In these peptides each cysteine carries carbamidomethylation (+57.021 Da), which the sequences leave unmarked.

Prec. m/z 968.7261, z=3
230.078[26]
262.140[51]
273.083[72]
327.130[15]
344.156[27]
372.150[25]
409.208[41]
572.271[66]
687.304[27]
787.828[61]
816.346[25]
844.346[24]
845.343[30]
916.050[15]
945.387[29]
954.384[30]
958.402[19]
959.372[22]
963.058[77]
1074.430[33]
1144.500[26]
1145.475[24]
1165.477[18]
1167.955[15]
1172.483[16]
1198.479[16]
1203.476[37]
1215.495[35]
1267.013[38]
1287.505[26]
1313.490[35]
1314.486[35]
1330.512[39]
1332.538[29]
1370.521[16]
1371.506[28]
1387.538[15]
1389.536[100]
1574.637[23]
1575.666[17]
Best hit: (+43.01)-DNVDAQEREDDGKGEEEEEDYFDK (very strong)
Chemical formula: C117H170N32O55; Intensity explained: 80%; Observed mass: 2903.156 Da; Stretches of unproven order: D4-D10, G14-E15, D23-K24
Annotation:
262.140  y2
273.083  b2
344.156  y5(2+)
372.150  b3
409.208  y3
572.271  y4
687.304  y5
787.828  y13(2+)
816.346  y6
845.343  y14(2+)
916.050  y23(3+)
945.387  y7
954.384  b8-NH3
963.058  precursor-NH3(3+)
1074.430  y8
1165.477  y19-NH3(2+)
1198.479  b10-NH3
1203.476  y9
1215.495  b10
1267.013  y21(2+)
1313.490  b11-NH3
1314.486  y10-H2O
1330.512  b11
1370.521  b12-NH3
1371.506  y11-H2O
1387.538  b12
1389.536  y11
1574.637  y13

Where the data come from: Sample organism: Homo sapiens. The digestion used trypsin. Fragmented using HCD.